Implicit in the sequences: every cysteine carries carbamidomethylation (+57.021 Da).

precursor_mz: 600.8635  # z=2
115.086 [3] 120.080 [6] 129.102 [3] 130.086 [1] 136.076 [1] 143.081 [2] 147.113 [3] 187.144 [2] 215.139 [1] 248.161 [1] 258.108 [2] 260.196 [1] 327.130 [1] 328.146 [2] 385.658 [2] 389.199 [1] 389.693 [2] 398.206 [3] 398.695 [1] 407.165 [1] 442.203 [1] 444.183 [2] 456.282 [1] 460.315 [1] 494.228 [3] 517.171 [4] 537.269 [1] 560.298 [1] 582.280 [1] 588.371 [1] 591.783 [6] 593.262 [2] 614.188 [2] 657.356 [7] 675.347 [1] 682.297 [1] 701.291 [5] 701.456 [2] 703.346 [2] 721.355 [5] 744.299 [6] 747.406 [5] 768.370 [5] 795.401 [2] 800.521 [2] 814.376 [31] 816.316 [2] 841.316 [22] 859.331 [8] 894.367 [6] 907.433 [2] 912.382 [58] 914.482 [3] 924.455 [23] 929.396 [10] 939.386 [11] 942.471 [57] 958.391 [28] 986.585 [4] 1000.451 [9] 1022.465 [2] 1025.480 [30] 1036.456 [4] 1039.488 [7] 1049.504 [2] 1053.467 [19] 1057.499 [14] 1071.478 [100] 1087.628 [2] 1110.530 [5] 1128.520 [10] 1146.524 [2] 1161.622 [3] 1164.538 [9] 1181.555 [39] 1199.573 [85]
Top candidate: LTGEVLQIVTK (0.90)
Modified residues: none
Calculated mass: 1199.7125 Da
Share of listed intensity explained: 3%
Bonds covered: 8 of 10
Neutral mass: 1199.712 Da
Order not fixed by the main ion series: G3-E4, I8-V9
Peak identities: y1-H2O at 129.102; y1-NH3 at 130.086; y1 at 147.113; a2 at 187.144; b2 at 215.139; y2 at 248.161; y8-H2O²⁺ at 456.282; y4 at 460.315; y5 at 588.371; y6 at 701.456; y7 at 800.521; y9 at 986.585; y10 at 1087.628

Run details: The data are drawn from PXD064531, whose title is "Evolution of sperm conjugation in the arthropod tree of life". Experimental condition: organism: Cuerna striata; material: spermatostyles (pooled from several males); extract: SDS-PAGE gel slice, in-gel tryptic digest; fraction: gel slice 4. Proteolytic enzyme: trypsin. The mass spectrometer used for acquisition was Orbitrap Fusion Lumos.